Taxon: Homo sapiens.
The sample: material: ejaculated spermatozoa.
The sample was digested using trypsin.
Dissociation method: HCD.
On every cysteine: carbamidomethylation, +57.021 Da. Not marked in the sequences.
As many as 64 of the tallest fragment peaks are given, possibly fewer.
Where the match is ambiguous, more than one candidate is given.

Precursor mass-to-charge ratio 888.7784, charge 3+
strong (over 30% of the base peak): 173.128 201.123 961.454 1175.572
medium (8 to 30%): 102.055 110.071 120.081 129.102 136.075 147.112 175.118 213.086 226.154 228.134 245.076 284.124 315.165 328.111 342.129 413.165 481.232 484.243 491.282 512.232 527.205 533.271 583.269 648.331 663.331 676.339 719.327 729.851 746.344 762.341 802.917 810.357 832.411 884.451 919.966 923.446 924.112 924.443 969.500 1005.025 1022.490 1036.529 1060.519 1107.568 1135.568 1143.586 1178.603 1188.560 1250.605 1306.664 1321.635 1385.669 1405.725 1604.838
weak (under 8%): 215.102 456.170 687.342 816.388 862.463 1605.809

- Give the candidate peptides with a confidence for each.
  SINPDEAVAYGAAVQAAILM[+15.9949]GDKSEK - high, 99%

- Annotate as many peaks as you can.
  102.055	immonium E
129.102	y(1)-H2O
136.075	immonium Y
147.112	y(1)
173.128	a(2)
201.123	b(2)
213.086	internal-PD
228.134	internal-IN
245.076	internal-DE
315.165	b(3)
342.129	internal-PDE
413.165	internal-PDEA
456.170	internal-NPDE
491.282	y(4)
512.232	internal-PDEAV
583.269	internal-PDEAVA
663.331	y(6)
802.917	y(16) 2+
810.357	y(7)
884.451	y(17) 2+
919.966	y(18) 2+
923.446	y(8)
969.500	y(19) 2+
1005.025	y(20) 2+
1036.529	y(9)
1107.568	y(10)
1143.586	y(23)-CH4SO 2+
1175.572	y(23) 2+
1178.603	y(11)
1188.560	b(12)
1250.605	b(25)-H2O 2+
1306.664	y(12)
1405.725	y(13)
1604.838	y(16)

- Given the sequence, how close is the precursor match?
  The deviation from the calculated m/z of 888.7777 is +0.8 ppm.

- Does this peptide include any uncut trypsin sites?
  Missed sites: 1, after K23.

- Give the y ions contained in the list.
  y1, y4, y6, y7, y8, y9, y10, y11, y12, y13, y16, y17, y18, y19, y20 and y23.